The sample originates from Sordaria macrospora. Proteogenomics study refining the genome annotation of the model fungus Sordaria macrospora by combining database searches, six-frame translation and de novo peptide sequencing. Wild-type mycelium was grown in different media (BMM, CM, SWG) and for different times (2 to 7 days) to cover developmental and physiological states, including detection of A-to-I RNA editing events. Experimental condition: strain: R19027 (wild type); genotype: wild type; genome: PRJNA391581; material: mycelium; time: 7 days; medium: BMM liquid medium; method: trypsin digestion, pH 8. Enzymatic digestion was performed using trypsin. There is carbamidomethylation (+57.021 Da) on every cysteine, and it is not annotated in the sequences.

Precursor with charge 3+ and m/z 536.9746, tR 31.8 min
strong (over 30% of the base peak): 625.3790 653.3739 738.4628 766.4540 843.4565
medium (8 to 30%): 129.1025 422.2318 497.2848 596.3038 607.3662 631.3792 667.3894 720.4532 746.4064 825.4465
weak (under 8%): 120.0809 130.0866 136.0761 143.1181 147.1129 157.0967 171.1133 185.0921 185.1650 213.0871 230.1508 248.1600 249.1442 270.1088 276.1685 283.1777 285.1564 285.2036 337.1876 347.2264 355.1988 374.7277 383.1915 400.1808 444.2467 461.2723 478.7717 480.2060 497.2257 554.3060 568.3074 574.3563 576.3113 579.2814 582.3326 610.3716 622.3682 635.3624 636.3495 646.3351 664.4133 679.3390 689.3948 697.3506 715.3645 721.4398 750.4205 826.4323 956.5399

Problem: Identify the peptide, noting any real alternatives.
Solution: RKPDGVLPN(deam)GLNVTK
Confidence: 99%

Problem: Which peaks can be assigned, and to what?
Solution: y1-H2O 129.1025, y1-NH3 130.0866, internal GL-CO 143.1181, y1 147.1129, internal GV 157.0967, internal GL 171.1133, internal PD-CO 185.0921, internal PD 213.0871, y2-H2O 230.1508, y2 248.1600, b4^2 249.1442, internal PDG 270.1088, internal GLN 285.1564, b2 285.2036, y3 347.2264, b7-H2O^2 374.7277, internal LPN(deam)G 383.1915, internal N(deam)GLN 400.1808, y8^2 422.2318, y4-NH3 444.2467, y4 461.2723, y9^2 478.7717, b4 497.2848, b5 554.3060, y5 574.3563, internal PN(deam)GLNV 596.3038, a6 625.3790, y6 631.3792, b6-H2O 635.3624, b6-NH3 636.3495, b6 653.3739, a7 738.4628, y7 746.4064, b7 766.4540, y8-H2O 825.4465, y8-NH3 826.4323, y8 843.4565, y9 956.5399

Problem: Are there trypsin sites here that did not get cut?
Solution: 1 found, after R1.

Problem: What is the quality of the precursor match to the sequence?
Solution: By calculation the m/z is 536.9738, which means an error of +1.5 ppm.

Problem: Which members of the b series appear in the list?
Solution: b2, b4, b5, b6 and b7.